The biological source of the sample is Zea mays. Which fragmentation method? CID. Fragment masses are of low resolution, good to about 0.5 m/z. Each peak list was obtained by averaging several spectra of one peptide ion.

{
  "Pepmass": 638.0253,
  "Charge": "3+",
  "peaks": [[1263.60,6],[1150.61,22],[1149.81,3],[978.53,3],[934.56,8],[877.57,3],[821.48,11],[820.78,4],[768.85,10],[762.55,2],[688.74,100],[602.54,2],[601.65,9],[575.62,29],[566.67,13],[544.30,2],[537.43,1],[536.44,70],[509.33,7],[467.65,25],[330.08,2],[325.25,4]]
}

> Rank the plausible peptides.
(+229.16)-NVTNYITDIIC(+57.02)K(+229.16) (near certain, 99%)

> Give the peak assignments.
y3 2+ = 325.25, b6 2+ = 467.65, b7-H2O 2+ = 509.33, y2 = 536.44, y2 iso1 = 537.43, b3 = 544.30, b8-H2O 2+ = 566.67, b8 2+ = 575.62, b10 2+ = 688.74, y4 = 762.55, b11 2+ = 768.85, b5 = 821.48, y5 = 877.57, b6 = 934.56, y6 = 978.53, b8 = 1150.61, b9 = 1263.60

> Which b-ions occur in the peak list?
b3, b5, b6, b8, b9, b10 and b11.

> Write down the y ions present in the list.
y2, y3, y4, y5 and y6.

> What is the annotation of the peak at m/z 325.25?
The peak at m/z 325.25 comes from y3 2+, that is, the last 3 residues (ICK), charge 2+.